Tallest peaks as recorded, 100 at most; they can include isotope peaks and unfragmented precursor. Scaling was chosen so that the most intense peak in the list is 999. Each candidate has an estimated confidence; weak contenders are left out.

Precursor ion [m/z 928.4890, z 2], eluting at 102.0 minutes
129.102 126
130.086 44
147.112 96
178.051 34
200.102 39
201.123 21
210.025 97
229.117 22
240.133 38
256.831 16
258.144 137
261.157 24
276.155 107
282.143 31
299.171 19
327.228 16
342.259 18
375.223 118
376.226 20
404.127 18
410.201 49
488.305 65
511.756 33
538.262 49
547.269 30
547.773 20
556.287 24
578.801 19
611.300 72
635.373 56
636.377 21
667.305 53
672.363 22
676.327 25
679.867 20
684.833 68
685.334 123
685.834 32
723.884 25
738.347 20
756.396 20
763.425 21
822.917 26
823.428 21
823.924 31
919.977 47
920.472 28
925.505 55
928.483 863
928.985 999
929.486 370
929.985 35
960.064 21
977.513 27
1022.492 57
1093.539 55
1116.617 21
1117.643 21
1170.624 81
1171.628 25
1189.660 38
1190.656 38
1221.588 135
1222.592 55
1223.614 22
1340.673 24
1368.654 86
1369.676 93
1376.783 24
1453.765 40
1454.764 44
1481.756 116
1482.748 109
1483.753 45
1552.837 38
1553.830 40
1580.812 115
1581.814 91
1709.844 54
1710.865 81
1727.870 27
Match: [-17.0265]-QVAQQEAQRAQFLVEK (confidence 99%)
PTMs: cyclisation to pyroglutamate on the N-terminus; Molecular formula: C81H130N24O26; Monoisotopic mass: 1854.9588 Da; Mass error: +2.5 ppm; Intensity explained: 80%; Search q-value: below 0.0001; Protein match: Prohibitin-2 (PHB2, Q99623); Position in protein: 201-216; Protein's organism: Homo sapiens; Order not fixed by the main ion series: Q1-A3, Q8-R9
What each peak is: [(147.112, "y1"), (276.155, "y2"), (375.223, "y3"), (488.305, "y4"), (635.373, "y5"), (763.425, "y6"), (1189.660, "y10"), (723.884, "y12^2+"), (282.143, "b3"), (410.201, "b4"), (538.262, "b5"), (667.305, "b6"), (738.347, "b7"), (1022.492, "b9"), (511.756, "b9^2+"), (1093.539, "b10"), (547.269, "b10^2+"), (1221.588, "b11"), (611.300, "b11^2+"), (1368.654, "b12"), (684.833, "b12^2+"), (1481.756, "b13"), (1580.812, "b14"), (1709.844, "b15"), (129.102, "y1-18"), (130.086, "y1-17"), (258.144, "y2-18"), (1727.870, "y15-17"), (676.327, "b12-17^2+"), (1340.673, "a12"), (919.977, "precursor-17^2+"), (928.483, "precursor^2+"), (200.102, "int AQ"), (201.123, "int VE-28"), (229.117, "int VE"), (261.157, "int FL"), (299.171, "int VAQ"), (376.226, "y3 13C"), (547.773, "b10^2+ 13C"), (636.377, "y5 13C"), (920.472, "precursor-17^2+ 13C"), (928.985, "precursor^2+ 13C"), (929.486, "precursor^2+ 13C2"), (929.985, "precursor^2+ 13C3"), (1190.656, "y10 13C"), (1222.592, "b11 13C"), (1482.748, "b13 13C"), (1483.753, "b13 13C2"), (1581.814, "b14 13C")]

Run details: Organisms in this study: Homo sapiens and Mus musculus. Proteins were proteolysed with trypsin. Instrument of acquisition: Q Exactive.